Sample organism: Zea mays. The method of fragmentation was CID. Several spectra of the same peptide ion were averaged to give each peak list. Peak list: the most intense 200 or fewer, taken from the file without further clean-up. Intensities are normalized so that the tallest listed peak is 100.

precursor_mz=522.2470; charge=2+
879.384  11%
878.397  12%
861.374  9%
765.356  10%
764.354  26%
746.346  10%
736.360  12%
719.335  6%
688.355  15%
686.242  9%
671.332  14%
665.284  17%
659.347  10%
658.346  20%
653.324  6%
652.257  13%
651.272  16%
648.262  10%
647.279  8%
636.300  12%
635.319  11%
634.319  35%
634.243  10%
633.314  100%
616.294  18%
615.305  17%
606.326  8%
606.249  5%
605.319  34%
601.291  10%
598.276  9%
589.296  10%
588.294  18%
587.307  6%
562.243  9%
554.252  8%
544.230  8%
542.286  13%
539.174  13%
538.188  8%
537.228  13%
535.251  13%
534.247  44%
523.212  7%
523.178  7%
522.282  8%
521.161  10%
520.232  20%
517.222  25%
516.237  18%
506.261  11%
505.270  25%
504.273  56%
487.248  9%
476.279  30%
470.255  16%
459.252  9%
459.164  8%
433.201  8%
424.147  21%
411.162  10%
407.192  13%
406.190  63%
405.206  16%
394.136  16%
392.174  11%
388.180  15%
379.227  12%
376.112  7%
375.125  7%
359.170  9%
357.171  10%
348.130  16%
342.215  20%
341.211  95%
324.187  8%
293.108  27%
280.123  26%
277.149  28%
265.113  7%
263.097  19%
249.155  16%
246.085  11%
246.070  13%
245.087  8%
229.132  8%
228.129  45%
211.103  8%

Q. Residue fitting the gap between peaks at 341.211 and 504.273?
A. They sit 163.062 apart, and that matches tyrosine (Y) (residue mass 163.063).

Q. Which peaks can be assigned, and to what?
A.
280.123,y2
411.162,y3
228.129,b2
341.211,b3
504.273,b4
633.314,b5
764.354,b6
878.397,b7
263.097,y2-NH3
394.136,y3-NH3
686.242,y5-NH3
211.103,b2-NH3
324.187,b3-NH3
487.248,b4-NH3
615.305,b5-H2O
616.294,b5-NH3
746.346,b6-H2O
861.374,b7-NH3
476.279,a4
605.319,a5
736.360,a6
375.125,internal-EMN
388.180,internal-LYE-H2O
405.206,internal-QLY
406.190,internal-LYE
424.147,internal-YEM
534.247,internal-QLYE
537.228,internal-LYEM
538.188,internal-YEMN
229.132,b2 13C
342.215,b3 13C
407.192,internal-LYE 13C
505.270,b4 13C
535.251,internal-QLYE 13C
606.326,a5 13C
634.319,b5 13C
635.319,b5 13C2
765.356,b6 13C

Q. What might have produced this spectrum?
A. VQLYEMNF
Match probability: 98%
Lower-ranked matches: n/a

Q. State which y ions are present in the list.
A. y2 and y3.

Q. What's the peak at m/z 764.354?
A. That's b6 at m/z 764.354, in other words the first 6 residues (VQLYEM), charge 1+.

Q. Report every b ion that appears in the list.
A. b2, b3, b4, b5, b6 and b7.